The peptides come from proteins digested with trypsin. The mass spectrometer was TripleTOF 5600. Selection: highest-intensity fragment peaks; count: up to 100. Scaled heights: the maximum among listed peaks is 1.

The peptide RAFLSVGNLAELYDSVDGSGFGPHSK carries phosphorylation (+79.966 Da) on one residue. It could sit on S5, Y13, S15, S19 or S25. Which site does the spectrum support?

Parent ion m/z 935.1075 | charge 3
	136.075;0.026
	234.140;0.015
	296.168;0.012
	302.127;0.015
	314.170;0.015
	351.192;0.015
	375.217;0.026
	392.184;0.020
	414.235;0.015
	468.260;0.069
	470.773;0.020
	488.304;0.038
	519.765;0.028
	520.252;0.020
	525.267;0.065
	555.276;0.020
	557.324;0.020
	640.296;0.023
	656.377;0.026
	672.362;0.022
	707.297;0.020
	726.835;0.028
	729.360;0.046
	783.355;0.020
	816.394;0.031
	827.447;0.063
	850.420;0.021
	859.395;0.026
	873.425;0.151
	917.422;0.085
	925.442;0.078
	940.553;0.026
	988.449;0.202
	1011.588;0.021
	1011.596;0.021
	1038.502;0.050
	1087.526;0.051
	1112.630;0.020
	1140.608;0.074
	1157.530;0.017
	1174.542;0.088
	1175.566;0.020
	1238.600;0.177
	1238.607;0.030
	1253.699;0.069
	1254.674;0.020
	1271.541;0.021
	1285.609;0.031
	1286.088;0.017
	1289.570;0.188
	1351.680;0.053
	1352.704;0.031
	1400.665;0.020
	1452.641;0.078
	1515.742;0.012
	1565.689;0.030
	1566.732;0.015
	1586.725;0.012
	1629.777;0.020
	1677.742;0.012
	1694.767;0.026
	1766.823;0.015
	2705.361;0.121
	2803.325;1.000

The site is S5, that is, RAFLS(ph)VGNLAELYDSVDGSGFGPHSK. S5 accounts for b8 at 925.442, b11 at 1238.600 and y14 at 1452.641, which Y13 cannot do. Looking at y12 at 1174.542, b11 at 1238.600 and y13 at 1289.570, the match is with S5, not with S15. The assignment to S5 agrees with y10 at 988.449, b11 at 1238.600 and y13 at 1289.570, while the assignment to S19 does not.

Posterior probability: 0.99
Peak identities: 468.260: y4 | 729.360: y7 | 816.394: y8 | 873.425: y9 | 988.449: y10 | 1087.526: y11 | 1174.542: y12 | 1289.570: y13 | 1452.641: y14 | 726.835: y14^2 | 783.355: y15^2 | 1694.767: y16 | 859.395: y24^3 | 375.217: b3 | 488.304: b4 | 925.442: b8 | 1038.502: b9 | 519.765: b9^2 | 555.276: b10^2 | 1238.600: b11 | 1351.680: b12 | 1629.777: b14 | 1285.609: b24^2 | 1157.530: y12-NH3 | 1271.541: y13-H2O | 1677.742: y16-NH3 | 557.324: b5-H3PO4 | 656.377: b6-H3PO4 | 827.447: b8-H3PO4 | 414.235: b8-H3PO4^2 | 940.553: b9-H3PO4 | 470.773: b9-H3PO4^2 | 1011.588: b10-H3PO4 | 1140.608: b11-H3PO4 | 1253.699: b12-H3PO4 | 2803.325: p | 314.170: internal LAE | 392.184: internal LYD | 136.075: immonium Y